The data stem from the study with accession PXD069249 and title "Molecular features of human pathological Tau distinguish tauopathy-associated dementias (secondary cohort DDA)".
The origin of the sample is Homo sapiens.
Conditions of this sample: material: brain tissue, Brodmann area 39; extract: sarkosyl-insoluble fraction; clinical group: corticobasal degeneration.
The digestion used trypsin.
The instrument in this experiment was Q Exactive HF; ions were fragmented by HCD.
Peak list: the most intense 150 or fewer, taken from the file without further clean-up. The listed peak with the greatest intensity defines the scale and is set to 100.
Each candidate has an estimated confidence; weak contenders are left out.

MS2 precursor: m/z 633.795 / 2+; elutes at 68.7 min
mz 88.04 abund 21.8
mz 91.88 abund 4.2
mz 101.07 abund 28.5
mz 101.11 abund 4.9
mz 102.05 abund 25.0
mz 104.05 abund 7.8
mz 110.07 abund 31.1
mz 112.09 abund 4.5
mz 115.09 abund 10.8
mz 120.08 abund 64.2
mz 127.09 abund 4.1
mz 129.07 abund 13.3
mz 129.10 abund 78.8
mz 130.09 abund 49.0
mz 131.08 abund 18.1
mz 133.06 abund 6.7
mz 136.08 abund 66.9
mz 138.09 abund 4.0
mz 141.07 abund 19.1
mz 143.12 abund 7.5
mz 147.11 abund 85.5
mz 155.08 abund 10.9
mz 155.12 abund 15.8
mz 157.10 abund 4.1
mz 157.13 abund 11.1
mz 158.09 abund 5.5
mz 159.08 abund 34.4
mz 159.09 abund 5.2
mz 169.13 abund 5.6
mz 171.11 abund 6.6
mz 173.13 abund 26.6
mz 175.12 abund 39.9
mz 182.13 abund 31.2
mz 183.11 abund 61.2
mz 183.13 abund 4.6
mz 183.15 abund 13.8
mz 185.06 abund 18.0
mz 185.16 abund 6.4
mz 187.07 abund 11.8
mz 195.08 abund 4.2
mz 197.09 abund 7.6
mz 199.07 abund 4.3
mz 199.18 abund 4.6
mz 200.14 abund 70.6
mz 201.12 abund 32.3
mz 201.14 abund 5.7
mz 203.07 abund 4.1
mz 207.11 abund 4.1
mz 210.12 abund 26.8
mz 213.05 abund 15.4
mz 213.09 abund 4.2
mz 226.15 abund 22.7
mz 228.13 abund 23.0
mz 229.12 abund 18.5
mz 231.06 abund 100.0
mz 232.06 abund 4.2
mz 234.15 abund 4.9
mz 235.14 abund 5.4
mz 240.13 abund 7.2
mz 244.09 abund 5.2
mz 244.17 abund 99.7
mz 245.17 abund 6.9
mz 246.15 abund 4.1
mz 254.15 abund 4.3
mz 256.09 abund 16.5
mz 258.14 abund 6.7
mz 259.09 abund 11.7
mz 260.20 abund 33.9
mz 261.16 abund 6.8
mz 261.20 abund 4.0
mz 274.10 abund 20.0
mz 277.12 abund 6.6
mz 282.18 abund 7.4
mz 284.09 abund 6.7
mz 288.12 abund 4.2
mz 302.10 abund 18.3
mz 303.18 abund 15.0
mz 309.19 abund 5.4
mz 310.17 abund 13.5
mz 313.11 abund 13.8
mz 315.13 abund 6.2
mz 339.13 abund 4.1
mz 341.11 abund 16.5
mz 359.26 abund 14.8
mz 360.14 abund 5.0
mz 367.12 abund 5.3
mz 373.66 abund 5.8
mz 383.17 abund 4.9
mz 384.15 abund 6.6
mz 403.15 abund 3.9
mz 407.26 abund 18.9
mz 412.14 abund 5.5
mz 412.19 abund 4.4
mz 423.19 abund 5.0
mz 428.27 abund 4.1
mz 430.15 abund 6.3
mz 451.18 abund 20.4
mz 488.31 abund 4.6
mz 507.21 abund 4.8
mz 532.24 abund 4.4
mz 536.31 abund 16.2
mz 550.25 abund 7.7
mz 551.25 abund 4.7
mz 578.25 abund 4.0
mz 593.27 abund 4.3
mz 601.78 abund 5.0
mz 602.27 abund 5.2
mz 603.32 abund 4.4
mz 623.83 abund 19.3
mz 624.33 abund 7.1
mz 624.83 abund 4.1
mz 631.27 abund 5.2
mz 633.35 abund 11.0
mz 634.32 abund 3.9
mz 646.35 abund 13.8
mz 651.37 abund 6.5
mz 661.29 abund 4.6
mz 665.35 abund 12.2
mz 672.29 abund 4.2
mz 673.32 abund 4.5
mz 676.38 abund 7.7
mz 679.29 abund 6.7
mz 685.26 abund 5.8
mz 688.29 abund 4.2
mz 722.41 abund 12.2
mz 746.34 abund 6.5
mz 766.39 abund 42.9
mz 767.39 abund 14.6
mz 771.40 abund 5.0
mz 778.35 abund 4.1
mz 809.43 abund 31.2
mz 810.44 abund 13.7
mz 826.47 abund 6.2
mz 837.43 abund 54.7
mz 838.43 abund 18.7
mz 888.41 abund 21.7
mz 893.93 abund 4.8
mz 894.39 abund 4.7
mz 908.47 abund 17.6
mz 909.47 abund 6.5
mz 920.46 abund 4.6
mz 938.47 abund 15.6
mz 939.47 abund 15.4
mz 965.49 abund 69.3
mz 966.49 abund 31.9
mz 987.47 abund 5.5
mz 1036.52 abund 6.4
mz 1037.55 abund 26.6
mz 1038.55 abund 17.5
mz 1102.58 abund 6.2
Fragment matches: 147.11 [y1 +K] | 260.20 [y2 +I] | 407.26 [y3 +F] | 536.31 [y4 +E] | 665.35 [y5 +E] | 766.39 [y6 +T] | 837.43 [y7 +A] | 908.47 [y8 +A] | 965.49 [y9 +G] | 1036.52 [y10 +A] | 231.06 [b2 +DN[Deamidated]] | 302.10 [b3 +A] | 430.15 [b5 +GA] | 129.10 [y1-H2O] | 130.09 [y1-NH3] | 213.05 [b2-H2O] | 284.09 [b3-H2O] | 341.11 [b4-H2O] | 412.14 [b5-H2O] | 88.04 [a1] | 203.07 [a2] | 274.10 [a3] | 244.09 [int(N[Deamidated]AG)] | 315.13 [int(N[Deamidated]AGA)] | 360.14 [int(TEE)] | 507.21 [int(TEEF)] | 101.11 [imm(K)] | 102.05 [imm(E)] | 120.08 [imm(F)] | 232.06 [b2 M+1] | 767.39 [y6 M+1] | 909.47 [y8 M+1]
Best hit: DN[Deamidated]AGAATEEFIK
Estimated confidence: confident, 98%
Runners-up: nothing close
Mods: deamidation on N2; Theoretical neutral mass: 1265.5776 Da; Matched intensity: 36%; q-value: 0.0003; From protein: Fructose-bisphosphate aldolase C (ALDOC, P09972); Protein's organism: Homo sapiens; Neutral mass: 1265.575 Da; Residues whose order the peaks leave open: D1-N2